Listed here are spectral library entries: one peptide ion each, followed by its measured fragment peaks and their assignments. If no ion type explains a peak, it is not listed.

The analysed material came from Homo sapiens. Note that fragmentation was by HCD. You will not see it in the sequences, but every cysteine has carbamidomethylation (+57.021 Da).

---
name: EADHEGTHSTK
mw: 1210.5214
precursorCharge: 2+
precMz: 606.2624
peakList:
  - mz: 102.056
    intensity: 3.58
    label: "a1"
  - mz: 110.072
    intensity: 19.38
    label: "imm. H"
  - mz: 129.103
    intensity: 32.42
    label: "y1-H2O"
  - mz: 130.087
    intensity: 9.15
    label: "y1-NH3"
  - mz: 147.113
    intensity: 20.43
    label: "y1"
  - mz: 173.093
    intensity: 6.34
    label: "a2"
  - mz: 183.077
    intensity: 3.72
    label: "b2-H2O"
  - mz: 225.099
    intensity: 3.34
    label: "int. HS"
  - mz: 230.150
    intensity: 4.34
    label: "y2-H2O"
  - mz: 248.161
    intensity: 14.40
    label: "y2"
  - mz: 253.094
    intensity: 3.16
    label: "int. DH"
  - mz: 298.104
    intensity: 3.05
    label: "b3-H2O"
  - mz: 335.193
    intensity: 18.34
    label: "y3"
  - mz: 425.179
    intensity: 9.87
    label: "a4"
  - mz: 430.171
    intensity: 3.90
    label: "b8-H2O^2"
  - mz: 435.164
    intensity: 7.29
    label: "b4-H2O"
  - mz: 439.177
    intensity: 4.75
    label: "b8^2"
  - mz: 448.716
    intensity: 25.63
    label: "y8^2"
  - mz: 453.174
    intensity: 7.79
    label: "b4"
  - mz: 472.252
    intensity: 4.45
    label: "y4"
  - mz: 473.687
    intensity: 8.22
    label: "b9-H2O^2"
  - mz: 482.693
    intensity: 3.78
    label: "b9^2"
  - mz: 497.227
    intensity: 3.81
    label: "y9-H2O^2"
  - mz: 506.231
    intensity: 12.69
    label: "y9^2"
  - mz: 524.211
    intensity: 7.86
    label: "b10-H2O^2"
  - mz: 533.215
    intensity: 4.61
    label: "b10^2"
  - mz: 541.748
    intensity: 9.52
    label: "y10^2"
  - mz: 564.207
    intensity: 6.73
    label: "b5-H2O"
  - mz: 582.216
    intensity: 6.50
    label: "b5"
  - mz: 597.265
    intensity: 100.00
    label: "prec-H2O^2"
  - mz: 612.311
    intensity: 3.35
    label: "y6-H2O"
  - mz: 630.323
    intensity: 19.67
    label: "y6"
  - mz: 722.275
    intensity: 3.91
    label: "b7-H2O"
  - mz: 740.286
    intensity: 3.62
    label: "b7"
  - mz: 741.356
    intensity: 5.18
    label: "y7-H2O"
  - mz: 759.365
    intensity: 15.38
    label: "y7"
  - mz: 859.336
    intensity: 5.70
    label: "b8-H2O"
  - mz: 877.346
    intensity: 5.66
    label: "b8"
  - mz: 896.426
    intensity: 6.92
    label: "y8"
  - mz: 946.368
    intensity: 4.22
    label: "b9-H2O"
  - mz: 964.378
    intensity: 3.60
    label: "b9"
  - mz: 1011.456
    intensity: 5.20
    label: "y9"
  - mz: 1065.434
    intensity: 3.42
    label: "b10"
Estimated probability: 90%

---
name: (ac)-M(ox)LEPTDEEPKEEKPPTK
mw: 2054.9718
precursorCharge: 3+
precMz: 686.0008
peakList:
  - mz: 129.102
    intensity: 2.78
    label: "y1-H2O"
  - mz: 162.059
    intensity: 5.28
    label: "a1"
  - mz: 190.054
    intensity: 73.44
    label: "b1"
  - mz: 199.108
    intensity: 2.45
    label: "int. PT"
  - mz: 215.140
    intensity: 5.97
    label: "int. LE-CO"
  - mz: 226.155
    intensity: 2.53
    label: "int. PK"
  - mz: 243.135
    intensity: 16.19
    label: "int. LE"
  - mz: 275.142
    intensity: 2.88
    label: "a2"
  - mz: 303.138
    intensity: 18.55
    label: "b2"
  - mz: 314.135
    intensity: 4.16
    label: "int. PTD"
  - mz: 345.213
    intensity: 3.94
    label: "y3"
  - mz: 368.182
    intensity: 3.30
    label: "b3-CH4SO"
  - mz: 424.254
    intensity: 3.08
    label: "y4-H2O"
  - mz: 432.181
    intensity: 4.61
    label: "b3"
  - mz: 442.267
    intensity: 24.82
    label: "y4"
  - mz: 443.179
    intensity: 4.30
    label: "int. EPTD"
  - mz: 484.242
    intensity: 1.91
    label: "int. EEPK"
  - mz: 527.300
    intensity: 4.53
    label: "y9^2"
  - mz: 542.275
    intensity: 8.62
    label: "y14^3"
  - mz: 570.364
    intensity: 3.94
    label: "y5"
  - mz: 572.222
    intensity: 10.36
    label: "int. PTDEE"
  - mz: 582.816
    intensity: 2.45
    label: "y10-H2O^2"
  - mz: 612.337
    intensity: 3.97
    label: "int. PKEEK"
  - mz: 647.338
    intensity: 2.20
    label: "y11-H2O^2"
  - mz: 656.350
    intensity: 3.87
    label: "y11^2"
  - mz: 664.669
    intensity: 3.96
    label: "prec-CH4SO^3"
  - mz: 699.402
    intensity: 2.45
    label: "y6"
  - mz: 713.857
    intensity: 2.83
    label: "y12^2"
  - mz: 714.360
    intensity: 3.85
    label: "y12^2 iso1"
  - mz: 755.374
    intensity: 1.89
    label: "y13-H2O^2"
  - mz: 764.382
    intensity: 6.56
    label: "y13^2"
  - mz: 803.904
    intensity: 12.37
    label: "y14-H2O^2"
  - mz: 812.909
    intensity: 100.00
    label: "y14^2"
  - mz: 828.443
    intensity: 3.13
    label: "y7"
  - mz: 868.424
    intensity: 13.16
    label: "y15-H2O^2"
  - mz: 877.430
    intensity: 10.20
    label: "y15^2"
  - mz: 924.973
    intensity: 2.15
    label: "y16-H2O^2"
  - mz: 933.972
    intensity: 25.81
    label: "y16^2"
  - mz: 1053.597
    intensity: 18.75
    label: "y9"
  - mz: 1182.638
    intensity: 1.90
    label: "y10"
  - mz: 1311.683
    intensity: 1.07
    label: "y11"
  - mz: 1426.698
    intensity: 3.44
    label: "y12"
Estimated probability: 99%